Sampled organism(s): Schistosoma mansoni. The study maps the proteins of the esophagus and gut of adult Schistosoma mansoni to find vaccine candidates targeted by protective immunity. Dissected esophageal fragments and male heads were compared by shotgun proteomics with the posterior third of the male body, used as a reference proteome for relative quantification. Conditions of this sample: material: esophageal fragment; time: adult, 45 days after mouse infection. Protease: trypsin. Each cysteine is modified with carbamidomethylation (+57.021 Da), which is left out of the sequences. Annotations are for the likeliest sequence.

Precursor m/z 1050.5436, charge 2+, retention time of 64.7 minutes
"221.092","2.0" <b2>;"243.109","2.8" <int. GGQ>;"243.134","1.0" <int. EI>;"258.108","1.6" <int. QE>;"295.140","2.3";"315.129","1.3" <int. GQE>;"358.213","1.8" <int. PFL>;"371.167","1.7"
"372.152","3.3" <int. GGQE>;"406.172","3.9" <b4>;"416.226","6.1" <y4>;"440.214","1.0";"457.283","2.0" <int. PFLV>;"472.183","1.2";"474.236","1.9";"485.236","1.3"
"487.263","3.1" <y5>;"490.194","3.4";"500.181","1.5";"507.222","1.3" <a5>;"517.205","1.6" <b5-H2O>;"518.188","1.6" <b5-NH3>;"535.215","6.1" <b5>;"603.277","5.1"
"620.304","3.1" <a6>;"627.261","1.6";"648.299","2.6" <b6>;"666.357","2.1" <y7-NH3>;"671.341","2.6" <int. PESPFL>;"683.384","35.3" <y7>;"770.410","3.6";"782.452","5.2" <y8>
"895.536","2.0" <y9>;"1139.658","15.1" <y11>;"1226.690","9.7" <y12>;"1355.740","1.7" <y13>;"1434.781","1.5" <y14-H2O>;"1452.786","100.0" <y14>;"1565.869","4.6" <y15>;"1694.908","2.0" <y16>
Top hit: YGGQEIPESPFLVPVAPSGR
Reliability: 99%
PTMs: none | Chemical formula: C96H146N24O29 | Matched intensity: 90% | Bonds covered: 12 of 19 | Measured neutral mass: 2099.073 Da